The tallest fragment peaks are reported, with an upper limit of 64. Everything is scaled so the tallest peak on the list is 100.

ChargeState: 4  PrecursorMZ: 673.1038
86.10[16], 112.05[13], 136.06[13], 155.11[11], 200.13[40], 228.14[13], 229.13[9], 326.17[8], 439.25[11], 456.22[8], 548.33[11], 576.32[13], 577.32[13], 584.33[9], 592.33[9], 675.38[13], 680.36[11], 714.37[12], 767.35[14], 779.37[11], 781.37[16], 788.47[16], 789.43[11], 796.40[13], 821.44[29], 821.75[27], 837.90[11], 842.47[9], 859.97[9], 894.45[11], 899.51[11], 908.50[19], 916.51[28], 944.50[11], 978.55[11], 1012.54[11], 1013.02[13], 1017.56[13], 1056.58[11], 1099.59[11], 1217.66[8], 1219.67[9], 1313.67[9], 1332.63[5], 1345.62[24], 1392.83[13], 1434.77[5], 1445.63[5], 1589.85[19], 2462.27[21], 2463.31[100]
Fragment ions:
916.51 y8
1017.56 y9 +T
1332.63 y12 +DAE
781.37 y14^2 +ND
837.90 y15^2 +L
894.45 y16^2 +L
2462.27 y22
821.44 y22^3
228.14 b2 +NI
326.17 PVE internal
439.25 IPVE internal
576.32 PVELH internal
675.38 PVELHV internal
86.10 L/I immonium
Sequence: NIPVELHVLLNDDAETPTRMVGQK
Est. probability: 90%
Mods: none; Formula: C116H193N33O38S; Share of listed intensity explained: 27%; Backbone bonds with an ion: 7 of 23; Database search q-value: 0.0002; Protein: Glutaredoxin 2 (grxB, P0AC61); Position in protein: 23-46; Taxon: Escherichia coli

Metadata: The biological material was derived from Escherichia coli. Digestion enzyme: trypsin. Instrument used: TripleTOF 5600.